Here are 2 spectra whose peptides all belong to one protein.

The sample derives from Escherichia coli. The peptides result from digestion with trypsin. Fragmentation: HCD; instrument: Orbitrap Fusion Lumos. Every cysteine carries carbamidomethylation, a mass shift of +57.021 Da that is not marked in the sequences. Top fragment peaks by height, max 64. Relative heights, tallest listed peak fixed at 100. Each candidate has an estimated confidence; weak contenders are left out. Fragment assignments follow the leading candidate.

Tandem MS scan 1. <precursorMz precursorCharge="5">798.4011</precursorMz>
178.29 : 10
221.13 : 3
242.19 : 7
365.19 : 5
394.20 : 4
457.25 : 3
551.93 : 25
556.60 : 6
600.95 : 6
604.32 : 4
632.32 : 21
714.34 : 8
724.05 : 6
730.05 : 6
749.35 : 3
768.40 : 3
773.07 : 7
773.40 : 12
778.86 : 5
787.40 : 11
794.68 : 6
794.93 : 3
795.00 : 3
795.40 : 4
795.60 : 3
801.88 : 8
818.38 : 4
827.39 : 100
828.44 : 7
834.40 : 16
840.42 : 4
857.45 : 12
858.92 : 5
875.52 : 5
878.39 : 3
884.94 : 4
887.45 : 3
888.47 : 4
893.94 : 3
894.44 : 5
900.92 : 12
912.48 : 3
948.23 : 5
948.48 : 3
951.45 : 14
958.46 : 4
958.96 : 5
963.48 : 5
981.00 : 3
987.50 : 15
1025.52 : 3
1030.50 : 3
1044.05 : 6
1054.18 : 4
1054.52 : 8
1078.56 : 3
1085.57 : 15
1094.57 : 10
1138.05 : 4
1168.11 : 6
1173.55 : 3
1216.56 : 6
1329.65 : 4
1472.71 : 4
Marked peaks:
888.47 y7
714.34 y12²⁺
778.86 y13²⁺ +E
827.39 y14²⁺ +P
551.93 y14³⁺
900.92 y15²⁺ +F
600.95 y15³⁺
951.45 y16²⁺ +T
1138.05 y19²⁺ +PYI
1054.18 y27³⁺
632.32 b5
365.19 b6²⁺ +P
828.44 b7 +V
1030.50 b9 +SD
1216.56 b11 +AD
1329.65 b12 +I
1472.71 b13 +E[Methyl]
857.45 b15²⁺ +KL
604.32 b16³⁺ +P
987.50 b17²⁺ +Y
1044.05 b18²⁺ +I
1094.57 b19²⁺ +T
730.05 b19³⁺
1168.11 b20²⁺ +F
818.38 y14-H2O²⁺
1085.57 b19-H2O²⁺
795.00 p-NH3⁵⁺
242.19 internal-KL
1054.52 y27³⁺ isotope
Assignment: DRFNVPVSDADIE[Methyl]KLPYITFPEGSEEHTYLHAQR (confidence 85%)

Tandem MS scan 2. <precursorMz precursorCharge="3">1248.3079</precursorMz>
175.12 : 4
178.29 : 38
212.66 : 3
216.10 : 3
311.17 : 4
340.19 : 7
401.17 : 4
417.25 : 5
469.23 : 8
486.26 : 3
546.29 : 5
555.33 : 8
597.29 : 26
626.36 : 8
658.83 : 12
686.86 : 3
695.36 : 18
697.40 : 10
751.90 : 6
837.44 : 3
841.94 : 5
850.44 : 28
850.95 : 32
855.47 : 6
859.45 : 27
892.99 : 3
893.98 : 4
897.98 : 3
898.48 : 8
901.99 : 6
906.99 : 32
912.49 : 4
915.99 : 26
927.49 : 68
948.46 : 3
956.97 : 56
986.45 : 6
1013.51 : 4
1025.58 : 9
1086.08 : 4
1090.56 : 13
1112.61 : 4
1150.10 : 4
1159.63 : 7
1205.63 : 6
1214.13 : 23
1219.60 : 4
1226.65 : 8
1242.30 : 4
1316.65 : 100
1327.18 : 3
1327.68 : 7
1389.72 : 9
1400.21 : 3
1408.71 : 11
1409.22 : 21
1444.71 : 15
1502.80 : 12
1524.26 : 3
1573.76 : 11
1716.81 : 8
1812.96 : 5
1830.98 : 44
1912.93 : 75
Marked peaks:
175.12 y1 +R
417.25 y3 +LE
546.29 y4 +E
927.49 y8
1090.56 y9 +Y
1219.60 y10 +E
1316.65 y11 +P
658.83 y11²⁺
1444.71 y12 +Q
1573.76 y13 +E
1716.81 y14 +E[Methyl]
1912.93 y16 +PV
956.97 y16²⁺
1013.51 y17²⁺ +I
555.33 b6
626.36 b7 +A
697.40 b8 +A
855.47 b10 +GT
912.49 b11 +G
1025.58 b12 +I
1112.61 b13 +S
1226.65 b14 +N
1389.72 b15 +Y
695.36 b15²⁺
1502.80 b16 +I
751.90 b16²⁺
859.45 b18²⁺ +NT
1830.98 b19 +I
915.99 b19²⁺
1150.10 b23²⁺
1214.13 b24²⁺ +Q
1327.18 b26²⁺ +PE
1408.71 b27²⁺ +Y
948.46 y16-NH3²⁺
850.44 b18-H2O²⁺
1812.96 b19-H2O
906.99 b19-H2O²⁺
1205.63 b24-NH3²⁺
1400.21 b27-NH3²⁺
1242.30 p-H2O³⁺
216.10 internal-NT
340.19 internal-PVE[Methyl]
401.17 internal-E[Methyl]EQ
469.23 internal-PVE[Methyl]E
597.29 internal-PVE[Methyl]EQ
850.95 b18-H2O²⁺ isotope
1327.68 b26²⁺ isotope
1409.22 b27²⁺ isotope
Assignment: KGGVNVAAGTGISNYINTIPVE[Methyl]EQPEYPGNLELER (confidence 85%)

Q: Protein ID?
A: Pyruvate dehydrogenase E1 component (aceE, P0AFG9).

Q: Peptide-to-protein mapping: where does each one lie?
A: KGGVNVAAGTGISNYINTIPVEEQPEYPGNLELER (46-80), DRFNVPVSDADIEKLPYITFPEGSEEHTYLHAQR (423-456).

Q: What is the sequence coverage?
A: The coverage comes to 69 of 887 residues, or 8%.